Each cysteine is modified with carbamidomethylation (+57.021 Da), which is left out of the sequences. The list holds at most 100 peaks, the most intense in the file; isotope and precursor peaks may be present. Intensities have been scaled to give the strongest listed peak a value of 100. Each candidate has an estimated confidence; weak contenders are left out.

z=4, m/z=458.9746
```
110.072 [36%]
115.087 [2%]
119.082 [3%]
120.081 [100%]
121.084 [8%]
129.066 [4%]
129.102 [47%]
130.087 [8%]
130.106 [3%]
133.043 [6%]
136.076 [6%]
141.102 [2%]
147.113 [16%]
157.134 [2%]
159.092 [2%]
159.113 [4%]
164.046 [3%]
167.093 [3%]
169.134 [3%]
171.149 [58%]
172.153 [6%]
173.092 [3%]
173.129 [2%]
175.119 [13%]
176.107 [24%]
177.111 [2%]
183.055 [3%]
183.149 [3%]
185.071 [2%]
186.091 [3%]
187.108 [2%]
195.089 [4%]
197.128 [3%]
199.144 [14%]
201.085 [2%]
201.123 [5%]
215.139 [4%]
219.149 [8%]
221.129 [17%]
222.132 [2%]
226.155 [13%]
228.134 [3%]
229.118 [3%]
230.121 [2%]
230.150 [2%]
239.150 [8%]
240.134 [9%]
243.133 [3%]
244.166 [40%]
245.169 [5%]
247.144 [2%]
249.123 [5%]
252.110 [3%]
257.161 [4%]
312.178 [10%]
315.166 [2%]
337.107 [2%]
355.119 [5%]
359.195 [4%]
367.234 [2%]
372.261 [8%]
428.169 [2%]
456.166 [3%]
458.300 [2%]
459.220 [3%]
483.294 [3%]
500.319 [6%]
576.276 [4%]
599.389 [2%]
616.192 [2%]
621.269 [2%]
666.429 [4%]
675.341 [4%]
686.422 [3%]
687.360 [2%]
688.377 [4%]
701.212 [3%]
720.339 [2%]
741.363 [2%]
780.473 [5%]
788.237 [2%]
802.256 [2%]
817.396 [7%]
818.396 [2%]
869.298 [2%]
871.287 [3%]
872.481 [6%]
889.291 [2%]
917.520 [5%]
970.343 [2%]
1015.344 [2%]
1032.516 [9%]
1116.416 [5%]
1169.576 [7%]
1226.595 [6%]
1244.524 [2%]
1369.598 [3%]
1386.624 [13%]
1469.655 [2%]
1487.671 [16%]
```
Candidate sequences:
- VVFTCGHCGESVQKPK, 0.99
Modifications: only the fixed ones; Elemental formula: C78H125N23O24S2; Mass error: -0.9 ppm; Share of listed intensity explained: 70%; Bonds covered: 13 of 15; Precursor neutral mass: 1831.869 Da
Peak labels:
* 147.113 = y1
* 244.166 = y2
* 372.261 = y3
* 500.319 = y4
* 599.389 = y5
* 686.422 = y6
* 872.481 = y8
* 1032.516 = y9
* 1169.576 = y10
* 1226.595 = y11
* 1386.624 = y12
* 1487.671 = y13
* 199.144 = b2
* 129.102 = y1-18
* 130.087 = y1-17
* 226.155 = y2-18
* 483.294 = y4-17
* 1369.598 = y12-17
* 1469.655 = y13-18
* 171.149 = a2
* 159.113 = internal SV-28
* 167.093 = internal GH-28
* 187.108 = internal SV
* 195.089 = internal GH
* 219.149 = internal VF-28
* 221.129 = internal FT-28
* 228.134 = internal VQ
* 247.144 = internal VF
* 249.123 = internal FT
* 257.161 = internal QK
* 315.166 = internal SVQ
* 355.119 = internal CGH
* 456.166 = internal TCGH
* 110.072 = imm H
* 120.081 = imm F
* 133.043 = imm C(cam)
* 121.084 = imm F M+1
* 130.106 = y1-18 M+1
* 172.153 = a2 M+1
* 222.132 = internal FT-28 M+1
* 245.169 = y2 M+1

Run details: The study covers Spodoptera frugiperda and Trichoplusia ni. Sample details: strain: Sf21; material: cells; extract: tryptic peptides, high pH reversed-phase prefractionated; method: MaxQuant Andromeda peak list, HCD FTMS. Proteolysis was carried out with trypsin. Fragment peaks have been charge-reduced to 1+ wherever their charge could be determined.